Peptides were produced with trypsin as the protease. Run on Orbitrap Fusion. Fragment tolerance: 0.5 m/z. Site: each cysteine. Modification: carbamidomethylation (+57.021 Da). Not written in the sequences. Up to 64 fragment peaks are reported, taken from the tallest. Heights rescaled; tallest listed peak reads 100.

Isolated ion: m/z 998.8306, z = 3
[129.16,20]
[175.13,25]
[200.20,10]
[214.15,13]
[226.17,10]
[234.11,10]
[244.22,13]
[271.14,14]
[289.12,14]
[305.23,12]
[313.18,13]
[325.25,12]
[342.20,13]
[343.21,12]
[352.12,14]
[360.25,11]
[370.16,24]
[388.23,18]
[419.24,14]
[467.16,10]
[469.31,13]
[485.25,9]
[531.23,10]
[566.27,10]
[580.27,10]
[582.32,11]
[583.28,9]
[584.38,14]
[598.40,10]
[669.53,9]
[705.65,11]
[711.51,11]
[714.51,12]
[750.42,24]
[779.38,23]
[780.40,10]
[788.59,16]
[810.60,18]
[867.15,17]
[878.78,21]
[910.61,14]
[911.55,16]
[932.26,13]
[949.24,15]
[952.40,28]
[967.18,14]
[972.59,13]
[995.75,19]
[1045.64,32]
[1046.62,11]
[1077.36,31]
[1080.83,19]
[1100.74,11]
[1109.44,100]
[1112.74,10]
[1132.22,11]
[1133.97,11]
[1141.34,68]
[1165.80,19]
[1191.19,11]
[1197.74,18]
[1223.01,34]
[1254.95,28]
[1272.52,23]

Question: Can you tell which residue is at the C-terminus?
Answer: Lysine [K].

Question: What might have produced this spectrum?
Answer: GSGSVVNIGSM[+15.9949]SGIIVNRPQM[+15.9949]QPAYNASK (99%)

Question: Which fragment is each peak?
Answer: 129.16 (y1-H2O), 234.11 (y2), 271.14 (b4-H2O), 289.12 (b4), 305.23 (y3), 360.25 (a5), 370.16 (b5-H2O), 388.23 (b5), 419.24 (y4), 469.31 (b6-H2O), 582.32 (y5), 584.38 (b7-NH3), 714.51 (b8), 750.42 (y7), 810.60 (y14 2+), 867.15 (y15 2+), 952.40 (y17 2+), 995.75 (y18 2+), 1112.74 (y20 2+), 1141.34 (y21 2+), 1197.74 (y22 2+), 1254.95 (y23 2+)

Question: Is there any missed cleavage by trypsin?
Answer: Zero missed sites.

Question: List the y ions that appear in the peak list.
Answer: y2, y3, y4, y5, y7, y14, y15, y17, y18, y20, y21, y22 and y23.